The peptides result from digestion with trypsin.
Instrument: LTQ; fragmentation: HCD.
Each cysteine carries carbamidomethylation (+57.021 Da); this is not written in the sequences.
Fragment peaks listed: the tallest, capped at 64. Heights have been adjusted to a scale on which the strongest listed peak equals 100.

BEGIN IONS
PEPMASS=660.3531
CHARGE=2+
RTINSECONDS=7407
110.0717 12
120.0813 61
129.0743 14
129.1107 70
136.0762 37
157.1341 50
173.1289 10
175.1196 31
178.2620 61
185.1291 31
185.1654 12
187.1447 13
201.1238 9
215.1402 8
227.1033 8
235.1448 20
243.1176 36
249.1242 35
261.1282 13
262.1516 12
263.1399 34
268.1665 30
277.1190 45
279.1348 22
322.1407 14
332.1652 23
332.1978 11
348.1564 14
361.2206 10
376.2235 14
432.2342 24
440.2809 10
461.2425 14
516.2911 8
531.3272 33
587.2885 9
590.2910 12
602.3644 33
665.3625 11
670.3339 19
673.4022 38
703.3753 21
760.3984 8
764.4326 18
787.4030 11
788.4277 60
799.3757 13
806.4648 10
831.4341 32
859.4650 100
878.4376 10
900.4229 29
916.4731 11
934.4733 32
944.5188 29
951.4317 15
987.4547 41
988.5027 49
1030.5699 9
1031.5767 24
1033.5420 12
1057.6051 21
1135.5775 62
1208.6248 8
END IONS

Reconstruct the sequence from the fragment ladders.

The precursor at m/z 660.3531 with charge 2+ has a neutral mass of 1318.692 Da.

y series, read from the C-terminus, beginning at water plus a proton (19.018):
y1 175.1196: +156.1018 = R
y2 262.1516: +87.0320 = S
y3 361.2206: +99.0690 = V
y5 531.3272: +170.1066 = possibly A + V, or G + L/I
y6 602.3644: +71.0372 = A
y7 673.4022: +71.0378 = A
y8 788.4277: +115.0255 = D
y9 859.4650: +71.0373 = A
y10 988.5027: +129.0377 = E
y11 1135.5775: +147.0748 = F
From the last y ion up to MH+: 184.12 = possibly A + L/I

For the b series, read from the N-terminus and start from a proton (1.007):
b2 185.1291: +184.1218 = possibly A + L/I
b3 332.1978: +147.0687 = F
b4 461.2425: +129.0447 = E

Sequence with mass gaps: [gap 184.1218]FEADAA[gap 170.1066]VSR.

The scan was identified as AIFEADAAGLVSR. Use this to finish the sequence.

184.1218 = AI (calculated 184.121)
170.1066 = GL (calculated 170.106)
Its calculated mass is 1318.688 Da, and the precursor gives 1318.692.

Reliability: 99%
What each peak is: y1 +R (175.1196); y2 +S (262.1516); y3 +V (361.2206); y5 +GL (531.3272); y6 +A (602.3644); y7 +A (673.4022); y8 +D (788.4277); y9 +A (859.4650); y10 +E (988.5027); y11 +F (1135.5775); b2 +AI (185.1291); b3 +F (332.1978); b4 +E (461.2425); a2 (157.1341); internal FEA (348.1564); imm. F (120.0813)